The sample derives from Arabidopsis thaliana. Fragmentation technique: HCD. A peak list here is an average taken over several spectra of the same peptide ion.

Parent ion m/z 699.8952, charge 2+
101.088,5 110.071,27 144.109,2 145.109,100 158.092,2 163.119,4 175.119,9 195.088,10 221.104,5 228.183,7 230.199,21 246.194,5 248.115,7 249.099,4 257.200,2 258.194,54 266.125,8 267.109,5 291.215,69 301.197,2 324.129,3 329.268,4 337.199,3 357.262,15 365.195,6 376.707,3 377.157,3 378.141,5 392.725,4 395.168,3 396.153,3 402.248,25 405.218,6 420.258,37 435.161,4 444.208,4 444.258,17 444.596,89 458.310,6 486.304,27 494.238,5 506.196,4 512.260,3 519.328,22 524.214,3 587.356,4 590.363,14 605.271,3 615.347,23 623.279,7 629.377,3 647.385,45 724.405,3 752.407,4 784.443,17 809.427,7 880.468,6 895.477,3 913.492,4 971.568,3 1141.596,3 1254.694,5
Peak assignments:
110.071  immonium H
145.109  intact tag
195.088  internal HG
230.199  a1
249.099  internal EH-H2O
258.194  b1
266.125  internal HGA
267.109  internal EH
291.215  y1
324.129  internal EHG
329.268  a2
357.262  b2
365.195  internal HGAV
376.707  b5(2+)
378.141  internal EEH-H2O
392.725  y6(2+)
395.168  internal EHGA
396.153  internal EEH
402.248  y2-H2O
405.218  b6(2+)
420.258  y2
458.310  a3
486.304  b3
519.328  y3
587.356  a4
590.363  y4
615.347  b4
629.377  y5-H2O
647.385  y5
724.405  a5
752.407  b5
784.443  y6
809.427  b6
880.468  b7
895.477  y7-H2O
913.492  y7
1141.596  y9
What it could be:
#1 [iTRAQ4plex]-LVEEHGAVEK[iTRAQ4plex], probability 99%
Calculated mass: 1397.7758 Da | Backbone bonds with an ion: 9 of 9 | Protein match: Small ribosomal subunit protein cS22 (PSRP2, Q8VYM4) | Position in protein: 95-104